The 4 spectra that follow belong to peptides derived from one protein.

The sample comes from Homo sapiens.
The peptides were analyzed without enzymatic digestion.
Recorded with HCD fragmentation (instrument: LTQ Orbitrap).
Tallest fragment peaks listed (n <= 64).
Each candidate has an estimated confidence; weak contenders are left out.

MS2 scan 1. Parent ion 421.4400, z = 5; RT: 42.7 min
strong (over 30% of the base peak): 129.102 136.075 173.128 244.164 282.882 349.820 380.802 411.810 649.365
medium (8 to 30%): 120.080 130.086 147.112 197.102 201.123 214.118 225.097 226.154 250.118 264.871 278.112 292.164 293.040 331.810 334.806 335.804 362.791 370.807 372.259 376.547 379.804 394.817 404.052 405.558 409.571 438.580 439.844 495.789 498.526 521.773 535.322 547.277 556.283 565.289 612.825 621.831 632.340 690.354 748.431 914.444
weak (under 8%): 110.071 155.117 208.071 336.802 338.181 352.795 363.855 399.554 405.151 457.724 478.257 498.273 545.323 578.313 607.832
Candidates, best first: {"LSHLRQYEKSIVNYKPK": "99%"}
Fragment assignments: 110.07 H immonium, 129.10 y1-18, 130.09 y1-17, 136.08 Y immonium, 147.11 y1, 173.13 a2, 201.12 b2, 226.15 y2-18, 244.16 y2, 338.18 b3, 372.26 y3, 535.32 y4, 578.31 b9^2+, 612.83 b10-18^2+, 621.83 b10^2+, 632.34 y5-17, 649.37 y5, 748.43 y6

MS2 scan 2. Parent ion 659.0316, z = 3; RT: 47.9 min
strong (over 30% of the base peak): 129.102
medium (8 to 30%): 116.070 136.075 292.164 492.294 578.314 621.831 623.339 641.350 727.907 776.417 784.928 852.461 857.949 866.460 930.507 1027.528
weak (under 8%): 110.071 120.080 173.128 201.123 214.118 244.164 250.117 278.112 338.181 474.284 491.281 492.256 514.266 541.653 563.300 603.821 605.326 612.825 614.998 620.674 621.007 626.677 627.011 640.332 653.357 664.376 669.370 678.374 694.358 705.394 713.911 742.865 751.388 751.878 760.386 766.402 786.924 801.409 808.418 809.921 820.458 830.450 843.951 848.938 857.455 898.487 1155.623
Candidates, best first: {"LSHLRQYEKSIVNYKP": "99%"}
Fragment assignments: 110.07 H immonium, 116.07 y1, 136.08 Y immonium, 173.13 a2, 201.12 b2, 214.12 internal VN, 244.16 y2, 250.12 internal NY-28, 278.11 internal NY, 292.16 internal YK, 338.18 b3, 514.27 b8^2+, 578.31 b9^2+, 612.83 b10-18^2+, 621.83 b10^2+, 653.36 precursor-17^3+, 669.37 b11-18^2+, 678.37 b11^2+, 727.91 b12^2+, 776.42 b13-17^2+, 784.93 b13^2+, 820.46 y7, 857.46 b14-18^2+, 857.95 b14-17^2+, 866.46 b14^2+, 898.49 b7, 930.51 b15^2+, 1027.53 b8, 1155.62 b9

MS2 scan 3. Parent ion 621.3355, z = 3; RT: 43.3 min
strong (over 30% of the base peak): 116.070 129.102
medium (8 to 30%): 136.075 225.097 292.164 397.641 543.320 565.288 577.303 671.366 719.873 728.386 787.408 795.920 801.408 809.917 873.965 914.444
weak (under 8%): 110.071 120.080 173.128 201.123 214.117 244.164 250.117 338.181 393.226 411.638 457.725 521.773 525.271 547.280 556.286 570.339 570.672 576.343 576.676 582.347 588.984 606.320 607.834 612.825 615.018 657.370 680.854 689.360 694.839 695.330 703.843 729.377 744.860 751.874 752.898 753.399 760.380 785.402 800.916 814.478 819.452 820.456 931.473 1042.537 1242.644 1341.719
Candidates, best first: {"SHLRQYEKSIVNYKP": "99%"}
Fragment assignments: 110.07 H immonium, 116.07 y1, 136.08 Y immonium, 173.13 internal SI-28, 201.12 internal SI, 214.12 internal VN, 225.10 b2, 244.16 y2, 292.16 internal YK, 338.18 b3, 457.73 b7^2+, 521.77 b8^2+, 556.29 b9-18^2+, 565.29 b9^2+, 612.83 b10-18^2+, 671.37 b11^2+, 719.87 b12-17^2+, 728.39 b12^2+, 785.40 b6, 800.92 b13-18^2+, 801.41 b13-17^2+, 809.92 b13^2+, 819.45 y13^2+, 820.46 y7, 873.97 b14^2+, 914.44 b7, 1042.54 b8, 1242.64 b10, 1341.72 b11

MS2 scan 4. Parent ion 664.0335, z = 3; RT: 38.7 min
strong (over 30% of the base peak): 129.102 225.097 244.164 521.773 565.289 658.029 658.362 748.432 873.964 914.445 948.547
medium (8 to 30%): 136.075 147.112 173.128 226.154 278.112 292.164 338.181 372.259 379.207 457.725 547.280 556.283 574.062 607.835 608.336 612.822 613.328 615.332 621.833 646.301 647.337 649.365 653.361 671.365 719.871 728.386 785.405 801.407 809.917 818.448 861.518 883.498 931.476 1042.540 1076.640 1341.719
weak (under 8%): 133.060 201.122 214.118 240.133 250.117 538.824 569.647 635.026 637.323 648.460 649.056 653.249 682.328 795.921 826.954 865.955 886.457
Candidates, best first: {"SHLRQYEKSIVNYKPK": "99%"}
Fragment assignments: 129.10 y1-18, 136.08 Y immonium, 147.11 y1, 173.13 internal SI-28, 201.12 internal SI, 214.12 internal VN, 225.10 b2, 226.15 y2-18, 244.16 y2, 250.12 internal NY-28, 278.11 internal NY, 292.16 internal YK, 338.18 b3, 372.26 y3, 457.73 b7^2+, 521.77 b8^2+, 538.82 y9^2+, 556.28 b9-18^2+, 565.29 b9^2+, 612.82 b10-18^2+, 613.33 b10-18^2+ iso1, 621.83 b10^2+, 649.37 y5, 658.03 precursor-18^3+, 658.36 precursor-17^3+, 671.37 b11^2+, 719.87 b12-17^2+, 728.39 b12^2+, 748.43 y6, 785.41 b6, 801.41 b13-17^2+, 809.92 b13^2+, 818.45 y13-17^2+, 826.95 y13^2+, 861.52 y7, 873.96 b14^2+, 883.50 y14^2+, 914.45 b7, 948.55 y8, 1042.54 b8, 1076.64 y9, 1341.72 b11

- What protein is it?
  Alpha-actinin-1 (ACTN1, P12814).

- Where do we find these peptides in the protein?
  LSHLRQYEKSIVNYKP (668-683), LSHLRQYEKSIVNYKPK (668-684), SHLRQYEKSIVNYKP (669-683), SHLRQYEKSIVNYKPK (669-684).

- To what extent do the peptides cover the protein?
  Coverage 2% (17/892 residues).